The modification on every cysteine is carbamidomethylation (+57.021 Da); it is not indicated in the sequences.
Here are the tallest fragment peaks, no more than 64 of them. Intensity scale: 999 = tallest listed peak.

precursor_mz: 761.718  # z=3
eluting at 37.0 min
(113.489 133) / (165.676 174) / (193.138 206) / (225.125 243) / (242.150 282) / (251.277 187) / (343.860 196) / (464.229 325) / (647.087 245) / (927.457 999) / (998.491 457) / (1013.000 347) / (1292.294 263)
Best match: IQQESGCKIQIAPDSGGLPER (prob. 60%)
Peak assignments: 927.457: y9; 998.491: y10; 1013.000: y19-NH3++; 464.229: y9++; 242.150: b2; 225.125: b2-NH3

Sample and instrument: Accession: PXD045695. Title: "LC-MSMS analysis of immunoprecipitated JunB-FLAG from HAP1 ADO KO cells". The analysed material came from Homo sapiens. Recorded for this sample: strain: HAP1; material: cells; genotype: ADO knockout, transfected with JUNB-FLAG plasmid; health: chronic myelogenous leukemia derived cell line; treatment: non-targeting control siRNA; dose: 25 nM siRNA; medium: IMDM; extract: JUNB-FLAG immunoprecipitation (Flag-Trap), Arg-C digest. Data were collected with HCD fragmentation on Orbitrap Eclipse.